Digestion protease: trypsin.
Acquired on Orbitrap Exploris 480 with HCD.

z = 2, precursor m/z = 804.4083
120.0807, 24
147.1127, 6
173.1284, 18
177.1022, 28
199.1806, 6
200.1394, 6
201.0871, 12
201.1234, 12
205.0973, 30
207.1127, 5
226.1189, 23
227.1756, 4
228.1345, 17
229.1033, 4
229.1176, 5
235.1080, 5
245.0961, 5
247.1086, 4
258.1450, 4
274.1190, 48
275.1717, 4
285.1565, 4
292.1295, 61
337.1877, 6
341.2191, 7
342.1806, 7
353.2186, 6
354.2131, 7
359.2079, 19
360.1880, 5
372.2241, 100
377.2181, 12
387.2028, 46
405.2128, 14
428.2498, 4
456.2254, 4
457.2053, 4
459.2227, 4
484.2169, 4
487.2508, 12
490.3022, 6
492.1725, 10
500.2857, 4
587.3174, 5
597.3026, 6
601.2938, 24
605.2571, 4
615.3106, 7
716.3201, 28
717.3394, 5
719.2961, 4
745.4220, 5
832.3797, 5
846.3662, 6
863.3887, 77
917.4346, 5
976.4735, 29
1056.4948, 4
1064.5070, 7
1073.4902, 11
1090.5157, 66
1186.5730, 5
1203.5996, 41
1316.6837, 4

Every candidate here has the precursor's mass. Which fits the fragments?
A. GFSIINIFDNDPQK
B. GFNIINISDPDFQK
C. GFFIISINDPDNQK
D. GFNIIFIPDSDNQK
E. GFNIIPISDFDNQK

GFSIINIFDNDPQK, labeled A. Matched ions (b and y): 15 for A, 4 for B, 5 for C, 3 for D and 3 for E.

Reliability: near certain
Interpreted peaks:
- Imm-F, 120.0807
- y1, 147.1127
- internal SI-CO, 173.1284
- a2, 177.1022
- internal II-CO, 199.1806
- internal IN-CO, 200.1394
- internal SI, 201.1234
- b2, 205.0973
- internal FS-CO, 207.1127
- internal PQ, 226.1189
- internal II, 227.1756
- internal IN, 228.1345
- internal FS, 235.1080
- y2-NH3, 258.1450
- b3-H2O, 274.1190
- y2, 275.1717
- b3, 292.1295
- internal IIN, 341.2191
- y3-H2O, 354.2131
- y3, 372.2241
- a4, 377.2181
- b4-H2O, 387.2028
- b4, 405.2128
- internal SIIN, 428.2498
- y4, 487.2508
- internal FDND, 492.1725
- b5-H2O, 500.2857
- y5, 601.2938
- b6-NH3, 615.3106
- y6, 716.3201
- b7, 745.4220
- y7-NH3, 846.3662
- y7, 863.3887
- y8, 976.4735
- y9-NH3, 1073.4902
- y9, 1090.5157
- y10-NH3, 1186.5730
- y10, 1203.5996
- y11, 1316.6837